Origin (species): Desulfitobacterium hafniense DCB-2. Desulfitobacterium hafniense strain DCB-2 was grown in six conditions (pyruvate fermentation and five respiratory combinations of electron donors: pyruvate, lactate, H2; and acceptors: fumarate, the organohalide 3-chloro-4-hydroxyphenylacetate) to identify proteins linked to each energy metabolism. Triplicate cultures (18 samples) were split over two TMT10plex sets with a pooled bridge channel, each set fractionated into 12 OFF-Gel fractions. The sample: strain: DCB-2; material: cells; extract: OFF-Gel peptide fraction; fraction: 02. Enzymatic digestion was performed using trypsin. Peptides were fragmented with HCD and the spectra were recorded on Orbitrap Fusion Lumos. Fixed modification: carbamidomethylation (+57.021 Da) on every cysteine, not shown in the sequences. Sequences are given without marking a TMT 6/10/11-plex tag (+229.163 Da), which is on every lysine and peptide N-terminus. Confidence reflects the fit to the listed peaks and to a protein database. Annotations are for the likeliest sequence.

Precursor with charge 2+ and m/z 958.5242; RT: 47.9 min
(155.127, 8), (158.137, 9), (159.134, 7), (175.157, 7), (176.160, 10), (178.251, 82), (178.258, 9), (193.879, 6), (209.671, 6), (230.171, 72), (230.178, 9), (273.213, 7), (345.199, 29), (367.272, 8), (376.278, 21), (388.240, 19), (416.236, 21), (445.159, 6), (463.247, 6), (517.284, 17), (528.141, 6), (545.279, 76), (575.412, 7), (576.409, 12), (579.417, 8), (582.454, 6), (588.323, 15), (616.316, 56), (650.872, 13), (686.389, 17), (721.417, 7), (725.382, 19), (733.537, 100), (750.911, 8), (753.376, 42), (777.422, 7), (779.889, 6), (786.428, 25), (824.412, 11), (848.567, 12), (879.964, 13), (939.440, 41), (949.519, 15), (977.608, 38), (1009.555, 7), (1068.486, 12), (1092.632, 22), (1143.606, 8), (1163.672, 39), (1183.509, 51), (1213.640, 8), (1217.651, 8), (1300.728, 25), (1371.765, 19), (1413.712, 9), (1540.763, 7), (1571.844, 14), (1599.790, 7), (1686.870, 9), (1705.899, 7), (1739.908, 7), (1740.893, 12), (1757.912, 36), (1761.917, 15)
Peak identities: 230.171 [tag ion]; 345.199 [b1]; 376.278 [y1]; 388.240 [a2]; 416.236 [b2]; 517.284 [a3]; 545.279 [b3]; 588.323 [a4]; 616.316 [b4]; 650.872 [y7++]; 686.389 [y8++]; 725.382 [a5]; 733.537 [y2]; 750.911 [y9++]; 753.376 [b5]; 777.422 [y10-H2O++]; 786.428 [y10++]; 824.412 [b6]; 848.567 [y3]; 939.440 [b7]; 949.519 [precursor-H2O++]; 977.608 [y4]; 1068.486 [b8]; 1092.632 [y5]; 1163.672 [y6]; 1183.509 [b9]; 1300.728 [y7]; 1371.765 [y8]; 1540.763 [b10]; 1571.844 [y10]
Best match: DAEAHADEDKK
Chance of being right: 0.99
Mods: only the fixed ones | Elemental formula: C73[13C]12H137N18[15N]3O28 | Theoretical neutral mass: 1915.0256 Da | Bond coverage: 10 of 10 | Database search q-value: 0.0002 | Protein match: Chaperone protein DnaK (dnaK, B8FUN4) | Protein's organism: Desulfitobacterium hafniense | Neutral mass: 1915.034 Da | Order taken from the database: none